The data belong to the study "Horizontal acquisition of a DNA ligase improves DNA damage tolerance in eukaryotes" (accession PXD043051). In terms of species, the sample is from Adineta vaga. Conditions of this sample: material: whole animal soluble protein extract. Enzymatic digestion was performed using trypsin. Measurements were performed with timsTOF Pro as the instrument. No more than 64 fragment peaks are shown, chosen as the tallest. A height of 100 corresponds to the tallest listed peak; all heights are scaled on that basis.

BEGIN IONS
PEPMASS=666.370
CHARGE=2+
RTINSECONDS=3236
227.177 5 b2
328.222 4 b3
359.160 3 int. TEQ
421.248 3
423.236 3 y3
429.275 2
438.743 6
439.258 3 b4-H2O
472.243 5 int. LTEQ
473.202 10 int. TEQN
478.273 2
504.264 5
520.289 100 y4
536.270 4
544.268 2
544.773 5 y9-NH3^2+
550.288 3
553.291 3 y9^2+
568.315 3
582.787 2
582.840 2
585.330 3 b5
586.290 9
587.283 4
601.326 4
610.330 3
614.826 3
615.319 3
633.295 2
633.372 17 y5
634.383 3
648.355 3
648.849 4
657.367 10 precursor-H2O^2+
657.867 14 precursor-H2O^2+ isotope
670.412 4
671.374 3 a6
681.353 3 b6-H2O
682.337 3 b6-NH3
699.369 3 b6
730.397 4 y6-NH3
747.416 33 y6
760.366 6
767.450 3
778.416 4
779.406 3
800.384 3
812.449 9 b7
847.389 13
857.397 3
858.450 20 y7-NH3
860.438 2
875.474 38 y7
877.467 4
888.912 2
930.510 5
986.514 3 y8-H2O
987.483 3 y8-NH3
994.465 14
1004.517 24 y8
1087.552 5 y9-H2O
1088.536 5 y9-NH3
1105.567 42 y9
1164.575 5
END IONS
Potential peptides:
1. LLTEQNIPFTR (almost certain)
Formula: C60H98N16O18
Calculated monoisotopic mass: 1330.7245 Da
Backbone bonds with an ion: 7 of 10
Neutral mass: 1330.725 Da
Stretches of unproven order: F9-R11